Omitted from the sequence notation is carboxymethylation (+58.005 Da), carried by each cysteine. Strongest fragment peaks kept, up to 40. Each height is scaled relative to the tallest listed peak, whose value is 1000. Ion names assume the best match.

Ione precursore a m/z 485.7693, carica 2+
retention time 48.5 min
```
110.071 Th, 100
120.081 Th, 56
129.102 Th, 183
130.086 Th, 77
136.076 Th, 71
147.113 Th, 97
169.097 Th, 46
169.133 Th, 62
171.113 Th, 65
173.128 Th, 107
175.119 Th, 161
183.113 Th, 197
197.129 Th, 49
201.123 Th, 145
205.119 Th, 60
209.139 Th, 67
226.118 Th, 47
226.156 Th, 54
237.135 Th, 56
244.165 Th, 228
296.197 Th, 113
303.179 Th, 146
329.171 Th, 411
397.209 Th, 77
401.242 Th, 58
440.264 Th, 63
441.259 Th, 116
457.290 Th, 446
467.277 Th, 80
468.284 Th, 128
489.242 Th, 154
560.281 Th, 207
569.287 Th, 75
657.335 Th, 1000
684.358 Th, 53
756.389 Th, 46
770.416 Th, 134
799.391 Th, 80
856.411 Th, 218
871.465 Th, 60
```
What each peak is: 175.119 (y1), 303.179 (y2), 489.242 (y4), 560.281 (y5), 657.335 (y6), 329.171 (y6++), 770.416 (y7), 871.465 (y8), 201.123 (b2), 183.113 (b2-H2O), 296.197 (b3-H2O), 173.128 (a2), 169.097 (int PA), 226.118 (int PAG)
Top candidate: VTLPAGEQR - near certain
Chemical formula: C41H71N13O14; Matched intensity: 52%; Bond coverage: 7 of 8; Source protein: Lamina-associated polypeptide 2, isoform alpha (TMPO, P42166); Location: 25-33; Observed mass: 969.524 Da; Order not fixed by the main ion series: G6-E7

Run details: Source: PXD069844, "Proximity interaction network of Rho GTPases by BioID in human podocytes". The sample was prepared from Homo sapiens. Sample details: material: immortalized podocytes, streptavidin pulldown; treatment: BioID bait Rac1; genotype: nucleotide-free mutant. The peptides result from digestion with trypsin. Instrument | Orbitrap Fusion.